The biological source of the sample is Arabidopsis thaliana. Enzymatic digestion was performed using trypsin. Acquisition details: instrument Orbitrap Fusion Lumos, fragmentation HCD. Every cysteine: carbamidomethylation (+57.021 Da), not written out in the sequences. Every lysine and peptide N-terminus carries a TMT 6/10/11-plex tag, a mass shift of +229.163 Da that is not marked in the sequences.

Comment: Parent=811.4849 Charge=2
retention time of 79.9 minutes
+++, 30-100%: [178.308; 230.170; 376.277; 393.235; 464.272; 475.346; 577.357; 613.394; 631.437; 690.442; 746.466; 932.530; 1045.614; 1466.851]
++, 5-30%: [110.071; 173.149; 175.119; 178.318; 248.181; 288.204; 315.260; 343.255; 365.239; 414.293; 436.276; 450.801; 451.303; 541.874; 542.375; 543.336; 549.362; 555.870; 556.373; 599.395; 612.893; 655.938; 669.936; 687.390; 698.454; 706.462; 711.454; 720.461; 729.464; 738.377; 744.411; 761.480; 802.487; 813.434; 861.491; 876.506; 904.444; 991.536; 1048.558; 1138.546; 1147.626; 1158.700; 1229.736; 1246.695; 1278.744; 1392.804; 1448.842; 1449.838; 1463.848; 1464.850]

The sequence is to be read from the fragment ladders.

The neutral mass is 1620.955 Da for the 2+ precursor at m/z 811.4849.

We read the y series from the C-terminus, starting from water plus a proton (19.018):
y1 376.277: +357.259 = K(+229.16)
y2 475.346: +99.069 = V
y ion 631.437: +156.091 = perhaps R, or G + V (order unknown)
y ion 746.466: +115.029 = D
y ion 861.491: +115.025 = D
y ion 932.530: +71.039 = A
y ion 1045.614: +113.084 = L/I
y ion 1158.700: +113.086 = L/I
y ion 1229.736: +71.036 = A
Spacing between the final y ion and MH+: 392.23 = Y with the terminal +229.16

The b series is read from the N-terminus and starts from a proton (1.007):
b1 393.235: +392.228 = Y with the terminal +229.16
b2 464.272: +71.037 = A
b3 577.357: +113.085 = L/I
b4 690.442: +113.085 = L/I
b5 761.480: +71.038 = A
b6 876.506: +115.026 = D
b7 991.536: +115.030 = D
b8 1048.558: +57.022 = G
b9 1147.626: +99.068 = V
b10 1246.695: +99.069 = V
Mass difference, last b ion to MH+ minus H2O: 357.26 = K(+229.16)

Calculated mass 1620.949 Da; matched peptide YAILADDGVVK. Telling L from I takes more than these masses.

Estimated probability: 0.99
Fragment ions: 230.170 tag ion, 365.239 a1, 376.277 y1, 393.235 b1, 436.276 a2, 464.272 b2, 475.346 y2, 549.362 a3, 577.357 b3, 631.437 y4, 690.442 b4, 746.466 y5, 761.480 b5, 802.487 precursor-H2O 2+, 861.491 y6, 876.506 b6, 932.530 y7, 991.536 b7, 1045.614 y8, 1048.558 b8, 1147.626 b9, 1158.700 y9, 1229.736 y10, 1246.695 b10